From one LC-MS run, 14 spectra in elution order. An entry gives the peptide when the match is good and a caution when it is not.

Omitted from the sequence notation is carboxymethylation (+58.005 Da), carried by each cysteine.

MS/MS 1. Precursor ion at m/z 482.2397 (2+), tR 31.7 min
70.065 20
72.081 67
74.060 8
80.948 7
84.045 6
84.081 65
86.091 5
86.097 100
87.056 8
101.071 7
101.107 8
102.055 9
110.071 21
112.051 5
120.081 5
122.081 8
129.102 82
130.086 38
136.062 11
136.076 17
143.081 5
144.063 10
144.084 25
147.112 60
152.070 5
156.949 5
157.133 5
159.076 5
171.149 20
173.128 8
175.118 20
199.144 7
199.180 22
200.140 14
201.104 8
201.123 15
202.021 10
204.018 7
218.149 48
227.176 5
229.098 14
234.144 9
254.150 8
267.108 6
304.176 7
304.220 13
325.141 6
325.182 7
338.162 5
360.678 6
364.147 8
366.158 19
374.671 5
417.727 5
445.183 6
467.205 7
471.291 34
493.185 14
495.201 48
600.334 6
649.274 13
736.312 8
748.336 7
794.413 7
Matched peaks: none made
Proposed peptide: unassigned

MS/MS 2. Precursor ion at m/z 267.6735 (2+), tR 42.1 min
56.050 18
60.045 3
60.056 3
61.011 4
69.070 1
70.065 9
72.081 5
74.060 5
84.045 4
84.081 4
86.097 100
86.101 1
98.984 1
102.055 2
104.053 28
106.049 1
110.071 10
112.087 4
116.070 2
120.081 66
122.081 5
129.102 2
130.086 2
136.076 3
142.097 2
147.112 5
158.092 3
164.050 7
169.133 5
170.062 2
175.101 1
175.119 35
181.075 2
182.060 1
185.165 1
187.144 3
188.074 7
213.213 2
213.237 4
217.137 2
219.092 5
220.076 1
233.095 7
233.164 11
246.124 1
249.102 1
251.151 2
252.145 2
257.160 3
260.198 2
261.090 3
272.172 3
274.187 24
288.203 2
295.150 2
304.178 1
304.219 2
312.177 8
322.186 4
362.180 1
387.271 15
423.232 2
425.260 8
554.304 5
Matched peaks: none made
Proposed peptide: unassigned

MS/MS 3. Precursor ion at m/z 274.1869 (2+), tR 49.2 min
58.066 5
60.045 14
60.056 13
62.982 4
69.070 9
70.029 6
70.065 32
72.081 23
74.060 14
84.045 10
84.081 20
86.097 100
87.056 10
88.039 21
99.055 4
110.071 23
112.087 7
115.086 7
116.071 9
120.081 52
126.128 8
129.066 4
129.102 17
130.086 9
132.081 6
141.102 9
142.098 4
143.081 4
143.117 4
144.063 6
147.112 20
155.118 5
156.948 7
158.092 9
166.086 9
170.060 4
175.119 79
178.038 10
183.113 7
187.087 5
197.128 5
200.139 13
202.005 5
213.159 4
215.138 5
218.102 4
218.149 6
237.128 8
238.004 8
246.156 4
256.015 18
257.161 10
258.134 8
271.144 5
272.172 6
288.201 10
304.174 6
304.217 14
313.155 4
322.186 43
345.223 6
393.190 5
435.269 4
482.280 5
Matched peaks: none made
Proposed peptide: no peptide assigned

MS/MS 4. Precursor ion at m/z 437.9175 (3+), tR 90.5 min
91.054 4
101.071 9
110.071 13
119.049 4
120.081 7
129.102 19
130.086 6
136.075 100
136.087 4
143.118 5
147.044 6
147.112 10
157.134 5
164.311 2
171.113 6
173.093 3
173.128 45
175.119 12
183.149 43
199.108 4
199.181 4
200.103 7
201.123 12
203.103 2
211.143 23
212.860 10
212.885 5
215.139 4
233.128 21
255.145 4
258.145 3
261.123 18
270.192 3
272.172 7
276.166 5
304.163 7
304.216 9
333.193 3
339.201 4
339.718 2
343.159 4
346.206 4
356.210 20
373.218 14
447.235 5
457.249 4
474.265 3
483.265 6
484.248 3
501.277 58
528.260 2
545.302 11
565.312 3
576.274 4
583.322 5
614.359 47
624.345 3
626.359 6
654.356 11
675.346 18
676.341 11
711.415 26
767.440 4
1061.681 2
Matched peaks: 147.112 -> y1+ +K, 346.206 -> y3+ +AQ, 474.265 -> y4+ +Q, 545.302 -> y5+ +A, 270.192 -> b2+ +LR, 583.322 -> b5+ +PES, 654.356 -> b6+ +A, 767.440 -> b7+ +L, 129.102 -> y1-H2O+, 130.086 -> y1-NH3+, 258.145 -> y2-NH3+, 175.119 -> b3-H2O++, 565.312 -> b5-H2O+, 626.359 -> a6+, 101.071 -> immonium Q
Proposed peptide: LRPESALAQAQK (prob. 0.90)
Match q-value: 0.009
Source protein: Mitochondrial import receptor subunit TOM70 (TOMM70A, U3AT82)
Looks chimeric with: YPIQTPR (2+, m/z 437.74): 261.123 -> b2+, 272.172 -> y2+, 373.218 -> y3+, 501.277 -> y4+, 614.359 -> y5+, 711.415 -> y6+

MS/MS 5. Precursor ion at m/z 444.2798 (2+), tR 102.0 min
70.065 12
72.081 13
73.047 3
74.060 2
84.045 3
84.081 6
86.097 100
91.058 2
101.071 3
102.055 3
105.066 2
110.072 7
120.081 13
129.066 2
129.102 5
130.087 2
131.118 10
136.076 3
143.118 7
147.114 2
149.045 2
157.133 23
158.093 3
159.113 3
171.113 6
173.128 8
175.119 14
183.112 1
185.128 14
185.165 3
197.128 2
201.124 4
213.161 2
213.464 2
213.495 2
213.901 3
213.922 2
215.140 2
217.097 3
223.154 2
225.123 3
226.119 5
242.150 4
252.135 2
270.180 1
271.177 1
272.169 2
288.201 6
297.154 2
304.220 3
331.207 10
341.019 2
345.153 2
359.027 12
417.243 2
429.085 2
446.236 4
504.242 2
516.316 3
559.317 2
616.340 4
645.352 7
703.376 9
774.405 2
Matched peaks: none made
Proposed peptide: unassigned

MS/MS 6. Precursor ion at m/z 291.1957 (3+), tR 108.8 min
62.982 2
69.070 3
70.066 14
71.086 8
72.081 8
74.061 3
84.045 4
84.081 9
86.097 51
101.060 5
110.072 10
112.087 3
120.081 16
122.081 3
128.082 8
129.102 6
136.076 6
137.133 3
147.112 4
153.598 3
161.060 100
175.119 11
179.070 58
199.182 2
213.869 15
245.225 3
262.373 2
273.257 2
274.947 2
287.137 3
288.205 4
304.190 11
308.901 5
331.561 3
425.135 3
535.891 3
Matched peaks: none made
Proposed peptide: unidentified

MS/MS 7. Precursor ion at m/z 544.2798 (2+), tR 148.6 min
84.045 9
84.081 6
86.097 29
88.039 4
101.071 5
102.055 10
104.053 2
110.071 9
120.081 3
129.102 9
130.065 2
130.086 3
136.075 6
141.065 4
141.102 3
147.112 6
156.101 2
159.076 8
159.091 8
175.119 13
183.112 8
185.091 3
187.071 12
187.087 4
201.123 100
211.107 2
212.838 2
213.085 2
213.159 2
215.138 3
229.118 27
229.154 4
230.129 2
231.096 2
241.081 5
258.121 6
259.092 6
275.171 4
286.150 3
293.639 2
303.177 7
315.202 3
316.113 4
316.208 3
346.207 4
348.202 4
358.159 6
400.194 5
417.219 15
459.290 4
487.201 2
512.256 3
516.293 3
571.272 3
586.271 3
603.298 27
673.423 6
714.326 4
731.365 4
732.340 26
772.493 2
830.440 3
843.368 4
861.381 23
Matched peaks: 175.119 -> y1+ +R, 731.365 -> y6+, 830.440 -> y7+ +V, 258.121 -> b2+ +AW, 286.150 -> y2-H2O+, 230.129 -> a2+, 84.045 -> immonium E-H2O, 101.071 -> immonium Q, 102.055 -> immonium E, 159.091 -> immonium W
Proposed peptide: AWVAQVEER (prob. 0.30)

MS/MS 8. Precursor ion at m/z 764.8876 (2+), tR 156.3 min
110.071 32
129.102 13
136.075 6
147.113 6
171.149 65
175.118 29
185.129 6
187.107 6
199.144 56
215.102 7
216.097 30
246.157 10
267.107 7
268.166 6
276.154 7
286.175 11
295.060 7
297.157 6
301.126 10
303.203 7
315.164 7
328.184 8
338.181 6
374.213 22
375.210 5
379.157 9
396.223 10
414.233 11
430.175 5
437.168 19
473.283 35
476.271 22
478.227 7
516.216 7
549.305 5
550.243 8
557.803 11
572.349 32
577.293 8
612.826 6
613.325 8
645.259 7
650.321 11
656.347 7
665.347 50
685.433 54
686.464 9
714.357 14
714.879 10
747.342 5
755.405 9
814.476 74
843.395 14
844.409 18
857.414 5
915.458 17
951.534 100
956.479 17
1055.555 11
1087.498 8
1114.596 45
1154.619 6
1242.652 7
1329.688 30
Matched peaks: 147.113 -> y1+ +K, 375.210 -> y3+ +PM, 915.458 -> y9+, 185.129 -> b2+ +LA, 129.102 -> y1-H2O+
Proposed peptide: LAAETQPVADASPMK (prob. 0.35)

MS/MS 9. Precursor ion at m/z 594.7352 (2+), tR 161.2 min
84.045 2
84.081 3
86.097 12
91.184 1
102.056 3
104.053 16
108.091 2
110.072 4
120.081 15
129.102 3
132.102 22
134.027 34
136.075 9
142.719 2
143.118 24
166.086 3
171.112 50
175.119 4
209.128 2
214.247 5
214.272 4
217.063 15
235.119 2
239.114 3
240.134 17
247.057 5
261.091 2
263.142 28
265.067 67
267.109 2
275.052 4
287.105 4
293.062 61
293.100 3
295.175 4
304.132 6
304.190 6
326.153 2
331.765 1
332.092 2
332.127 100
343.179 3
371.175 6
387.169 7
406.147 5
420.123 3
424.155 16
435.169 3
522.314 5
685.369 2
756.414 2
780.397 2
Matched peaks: none made
Proposed peptide: no reliable match

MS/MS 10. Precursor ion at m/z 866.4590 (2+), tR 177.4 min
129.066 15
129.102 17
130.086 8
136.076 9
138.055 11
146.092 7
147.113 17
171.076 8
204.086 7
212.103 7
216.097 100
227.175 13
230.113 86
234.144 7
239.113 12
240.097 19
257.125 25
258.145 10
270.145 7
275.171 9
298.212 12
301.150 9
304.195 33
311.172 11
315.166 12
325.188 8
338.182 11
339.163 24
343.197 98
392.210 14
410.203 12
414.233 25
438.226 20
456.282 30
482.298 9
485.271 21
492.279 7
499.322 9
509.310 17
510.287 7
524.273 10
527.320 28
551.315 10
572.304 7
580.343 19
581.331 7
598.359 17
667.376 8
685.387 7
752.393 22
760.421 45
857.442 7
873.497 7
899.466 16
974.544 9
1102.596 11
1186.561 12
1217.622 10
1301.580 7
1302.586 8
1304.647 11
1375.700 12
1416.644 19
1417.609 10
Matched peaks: 147.113 -> y1+ +K, 524.273 -> y10++, 343.197 -> b3+ +QLT, 414.233 -> b4+ +A, 485.271 -> b5+ +A, 598.359 -> b6+ +L, 685.387 -> b7+ +S, 129.102 -> y1-H2O+, 130.086 -> y1-NH3+, 325.188 -> b3-H2O+, 580.343 -> b6-H2O+, 581.331 -> b6-NH3+, 667.376 -> b7-H2O+
Proposed peptide: QLTAALSASQSLTPTDK (prob. 0.65); else QTLAALSASQSLTPTDK (prob. 0.05)
The order of two neighbouring residues is in doubt.

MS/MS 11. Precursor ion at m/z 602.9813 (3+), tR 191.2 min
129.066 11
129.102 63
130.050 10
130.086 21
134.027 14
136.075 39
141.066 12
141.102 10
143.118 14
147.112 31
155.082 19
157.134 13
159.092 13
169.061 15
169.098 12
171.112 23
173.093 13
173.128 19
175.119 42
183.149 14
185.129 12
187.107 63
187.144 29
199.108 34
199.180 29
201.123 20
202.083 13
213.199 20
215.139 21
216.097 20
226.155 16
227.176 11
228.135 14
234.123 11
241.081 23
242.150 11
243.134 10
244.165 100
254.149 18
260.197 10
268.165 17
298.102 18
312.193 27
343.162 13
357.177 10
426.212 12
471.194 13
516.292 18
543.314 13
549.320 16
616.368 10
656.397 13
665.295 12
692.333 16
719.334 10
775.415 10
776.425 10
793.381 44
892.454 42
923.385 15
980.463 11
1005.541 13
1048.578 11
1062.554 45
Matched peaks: 147.112 -> y1+ +K, 244.165 -> y2+ +P, 543.314 -> y5+ +EAV, 656.397 -> y6+ +L, 129.102 -> y1-H2O+, 130.086 -> y1-NH3+, 226.155 -> y2-H2O+, 169.061 -> b2-H2O+, 298.102 -> b3-H2O+, 923.385 -> b9-H2O+
Proposed peptide: EGEEAGPRDPLLEAVPK (prob. 0.90)
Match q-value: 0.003
Source protein: Hsp90 co-chaperone Cdc37 (CDC37, F7GXW9)

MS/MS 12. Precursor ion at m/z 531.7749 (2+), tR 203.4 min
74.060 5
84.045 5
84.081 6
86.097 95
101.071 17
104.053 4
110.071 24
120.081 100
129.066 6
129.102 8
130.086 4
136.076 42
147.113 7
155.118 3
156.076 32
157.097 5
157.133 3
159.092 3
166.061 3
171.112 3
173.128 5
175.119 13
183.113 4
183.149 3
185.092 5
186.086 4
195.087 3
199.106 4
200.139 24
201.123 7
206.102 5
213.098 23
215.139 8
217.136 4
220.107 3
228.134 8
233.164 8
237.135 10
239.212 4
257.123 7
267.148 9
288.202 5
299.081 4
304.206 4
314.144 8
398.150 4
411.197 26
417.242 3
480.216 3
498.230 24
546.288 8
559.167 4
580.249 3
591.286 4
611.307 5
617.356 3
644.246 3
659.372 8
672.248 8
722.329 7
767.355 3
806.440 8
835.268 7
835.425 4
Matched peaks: 175.119 -> y1+ +R, 591.286 -> y5+, 722.329 -> y6+ +M, 835.425 -> y7+ +I, 228.134 -> b2+ +NI, 200.139 -> a2+, 86.097 -> immonium L/I, 104.053 -> immonium M
Proposed peptide: NIIMAVMDR (prob. 0.35)

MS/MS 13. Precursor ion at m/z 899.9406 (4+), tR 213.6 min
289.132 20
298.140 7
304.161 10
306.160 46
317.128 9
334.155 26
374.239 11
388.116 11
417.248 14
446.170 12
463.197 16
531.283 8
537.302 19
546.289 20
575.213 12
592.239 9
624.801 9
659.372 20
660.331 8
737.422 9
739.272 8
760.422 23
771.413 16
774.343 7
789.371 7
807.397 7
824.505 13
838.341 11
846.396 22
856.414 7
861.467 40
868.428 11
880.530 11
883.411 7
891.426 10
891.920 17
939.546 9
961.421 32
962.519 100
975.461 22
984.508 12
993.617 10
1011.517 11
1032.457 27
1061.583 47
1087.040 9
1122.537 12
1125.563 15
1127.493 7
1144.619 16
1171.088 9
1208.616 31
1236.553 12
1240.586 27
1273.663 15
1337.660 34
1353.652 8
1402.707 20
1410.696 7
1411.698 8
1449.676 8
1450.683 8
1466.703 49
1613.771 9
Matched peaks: 531.283 -> y5+, 660.331 -> y6+ +E, 789.371 -> y7+ +E, 846.396 -> y8+ +G, 880.530 -> b8+, 993.617 -> b9+ +L
Proposed peptide: LLRPSLAELHDELEKEPFEDGFANGEESTPAR (prob. 0.60)
Looks chimeric with: WFEEM[Oxidation]VTTTLELER (2+, m/z 900.44): 304.161 -> y2+, 334.155 -> b2+, 417.248 -> y3+, 463.197 -> b3+, 546.289 -> y4+, 592.239 -> b4+, 659.372 -> y5+, 739.272 -> b5+, 760.422 -> y6+, 838.341 -> b6+, 861.467 -> y7+, 962.519 -> y8+, 1061.583 -> y9+, 1208.616 -> y10+, 1337.660 -> y11+, 1466.703 -> y12+, 1613.771 -> y13+

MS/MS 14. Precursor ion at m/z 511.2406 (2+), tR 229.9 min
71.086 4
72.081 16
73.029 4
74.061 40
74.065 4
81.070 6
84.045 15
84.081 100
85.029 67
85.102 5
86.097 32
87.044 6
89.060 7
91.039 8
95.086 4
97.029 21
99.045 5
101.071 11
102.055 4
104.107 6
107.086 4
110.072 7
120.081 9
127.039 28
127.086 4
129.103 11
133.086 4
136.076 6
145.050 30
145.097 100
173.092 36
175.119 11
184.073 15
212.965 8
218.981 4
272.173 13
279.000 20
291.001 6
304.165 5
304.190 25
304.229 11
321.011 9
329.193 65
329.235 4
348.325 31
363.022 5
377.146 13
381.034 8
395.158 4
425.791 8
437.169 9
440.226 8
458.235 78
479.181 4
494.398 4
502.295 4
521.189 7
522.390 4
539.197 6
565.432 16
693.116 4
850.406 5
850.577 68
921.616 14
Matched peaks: none made
Proposed peptide: none found

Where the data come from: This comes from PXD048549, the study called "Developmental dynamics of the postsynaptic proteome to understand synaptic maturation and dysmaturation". Organisms in this study: Callithrix jacchus and Mus musculus. Postsynaptic density purified by differential and sucrose gradient centrifugation; reduction, carboxymethylation, desalting, trypsin digestion; nano-LC C18 250 min gradient on Q Exactive HF-X, positive mode, top-10 data-dependent acquisition, label-free quantification. The enzyme used for digestion was trypsin. Data were collected with HCD fragmentation on Q Exactive HF-X.